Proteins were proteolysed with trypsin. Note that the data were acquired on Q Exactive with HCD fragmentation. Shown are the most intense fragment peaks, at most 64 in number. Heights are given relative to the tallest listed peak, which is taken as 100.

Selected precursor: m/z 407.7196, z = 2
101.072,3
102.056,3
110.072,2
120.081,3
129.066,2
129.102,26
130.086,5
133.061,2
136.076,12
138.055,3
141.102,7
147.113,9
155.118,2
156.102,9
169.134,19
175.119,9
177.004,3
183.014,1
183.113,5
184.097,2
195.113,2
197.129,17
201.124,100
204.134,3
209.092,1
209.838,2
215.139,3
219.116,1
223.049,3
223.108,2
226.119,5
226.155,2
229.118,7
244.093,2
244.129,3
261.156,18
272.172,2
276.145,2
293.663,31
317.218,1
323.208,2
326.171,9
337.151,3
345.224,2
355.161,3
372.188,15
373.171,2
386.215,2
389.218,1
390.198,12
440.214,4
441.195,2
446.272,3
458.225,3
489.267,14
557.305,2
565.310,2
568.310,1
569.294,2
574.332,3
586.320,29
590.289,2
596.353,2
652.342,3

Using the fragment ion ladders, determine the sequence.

The uncharged mass of the precursor at m/z 407.7196 (2+) is 813.425 Da.

y series, read from the C-terminus, beginning at water plus a proton (19.018):
y1 147.113: +128.095 = K
y2 261.156: +114.043 = N
y3 390.198: +129.042 = E
y4 489.267: +99.069 = V
y5 586.320: +97.053 = P
Intact peptide (MH+) less the final y ion: 228.11 = a gap that could be D + L/I, or E + V, or M + P

b series | from N-terminus | start H+ (1.007):
b2 229.118: +228.111 = a gap that could be D + L/I, or E + V, or M + P
b3 326.171: +97.053 = P

Together the steps give (228.111 Da)PVENK, with each open stretch written as its mass.

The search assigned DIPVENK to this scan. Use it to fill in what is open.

228.111: DI, 228.111 by calculation
Total: 813.423 Da calculated, 813.425 Da from the precursor.

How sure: 99%
Assignments: 102.056 = immonium E, 129.102 = y1-18, 130.086 = y1-17, 147.113 = y1, 169.134 = internal PV-28, 197.129 = internal PV, 201.124 = a2, 229.118 = b2, 244.093 = internal EN, 244.129 = y2-17, 261.156 = y2, 293.663 = y5^2, 326.171 = b3, 372.188 = y3-18, 373.171 = y3-17, 390.198 = y3, 440.214 = internal PVEN, 489.267 = y4, 568.310 = y5-18, 569.294 = y5-17, 586.320 = y5